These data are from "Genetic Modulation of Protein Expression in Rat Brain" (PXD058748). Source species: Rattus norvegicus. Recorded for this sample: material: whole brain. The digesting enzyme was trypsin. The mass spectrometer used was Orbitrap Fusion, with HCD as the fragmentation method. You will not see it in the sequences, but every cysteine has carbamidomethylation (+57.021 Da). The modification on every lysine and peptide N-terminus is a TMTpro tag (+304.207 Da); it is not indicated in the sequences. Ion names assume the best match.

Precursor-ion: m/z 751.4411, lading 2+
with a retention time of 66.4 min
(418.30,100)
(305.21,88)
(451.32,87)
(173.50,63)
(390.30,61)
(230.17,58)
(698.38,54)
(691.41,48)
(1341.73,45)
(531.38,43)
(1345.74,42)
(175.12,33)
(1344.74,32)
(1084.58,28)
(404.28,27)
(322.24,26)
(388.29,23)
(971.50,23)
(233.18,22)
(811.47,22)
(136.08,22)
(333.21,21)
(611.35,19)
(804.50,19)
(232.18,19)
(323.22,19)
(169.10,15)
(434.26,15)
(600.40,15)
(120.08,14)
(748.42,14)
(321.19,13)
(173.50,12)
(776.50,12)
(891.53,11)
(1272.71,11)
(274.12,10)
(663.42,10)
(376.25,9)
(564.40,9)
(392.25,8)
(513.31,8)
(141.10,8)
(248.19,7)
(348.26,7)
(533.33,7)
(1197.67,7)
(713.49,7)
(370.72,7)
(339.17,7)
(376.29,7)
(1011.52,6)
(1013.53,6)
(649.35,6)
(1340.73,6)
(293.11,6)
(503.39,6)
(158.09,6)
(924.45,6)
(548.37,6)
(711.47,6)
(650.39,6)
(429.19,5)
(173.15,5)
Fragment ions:
451.32	y1
611.35	y2
698.38	y3
811.47	y4
971.50	y5
1084.58	y6
418.30	b1
531.38	b2
691.41	b3
804.50	b4
891.53	b5
390.30	a1
503.39	a2
663.42	a3
776.50	a4
305.21	cleaved tag
Ranked matches: {"ILCISCK": "99%"}
Formula: C53[13C]14H118N12[15N]4O17S2; Monoisotopic mass: 1500.8653 Da; Precursor mass error: +1.5 ppm; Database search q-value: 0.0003; Species: Rattus norvegicus; Precursor neutral mass: 1500.868 Da